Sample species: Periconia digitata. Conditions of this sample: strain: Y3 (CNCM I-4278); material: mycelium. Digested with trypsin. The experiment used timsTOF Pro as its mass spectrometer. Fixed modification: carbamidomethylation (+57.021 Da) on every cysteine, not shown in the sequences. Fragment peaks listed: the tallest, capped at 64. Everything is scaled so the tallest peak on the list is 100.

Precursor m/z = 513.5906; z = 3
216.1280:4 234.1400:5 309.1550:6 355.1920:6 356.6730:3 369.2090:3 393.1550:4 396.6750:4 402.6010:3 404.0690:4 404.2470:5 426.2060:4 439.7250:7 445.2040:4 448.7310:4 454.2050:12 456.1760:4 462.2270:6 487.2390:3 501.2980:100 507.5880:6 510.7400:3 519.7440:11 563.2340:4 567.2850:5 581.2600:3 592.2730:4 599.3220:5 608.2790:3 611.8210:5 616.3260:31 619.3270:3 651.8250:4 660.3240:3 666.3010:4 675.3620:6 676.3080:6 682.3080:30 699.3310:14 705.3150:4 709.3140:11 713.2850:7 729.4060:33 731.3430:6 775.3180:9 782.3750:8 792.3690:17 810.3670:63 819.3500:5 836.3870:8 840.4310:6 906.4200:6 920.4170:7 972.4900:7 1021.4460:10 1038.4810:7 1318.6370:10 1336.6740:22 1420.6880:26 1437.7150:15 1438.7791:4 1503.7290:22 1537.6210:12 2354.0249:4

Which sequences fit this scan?
TTNHLDQLDPGLSK (confident)

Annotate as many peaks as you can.
  234.1400 y2
  355.1920 internal PGLS
  396.6750 b7-H2O 2+
  404.2470 y4
  426.2060 a4
  454.2050 b4
  462.2270 b8 2+
  501.2980 y5
  507.5880 p-H2O 3+
  510.7400 b9-H2O 2+
  519.7440 b9 2+
  567.2850 b5
  611.8210 y11 2+
  616.3260 y6
  660.3240 y12-NH3 2+
  682.3080 b6
  729.4060 y7
  782.3750 a7
  792.3690 b7-H2O
  810.3670 b7
  840.4310 y8-NH3
  906.4200 b8-NH3
  972.4900 y9
  1021.4460 b9-NH3
  1038.4810 b9
  1336.6740 y12
  1420.6880 y13-NH3
  1437.7150 y13

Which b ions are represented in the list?
b4, b5, b6, b7, b8 and b9.

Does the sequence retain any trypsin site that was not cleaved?
Zero missed sites.

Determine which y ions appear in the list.
y2, y4, y5, y6, y7, y9, y11, y12 and y13.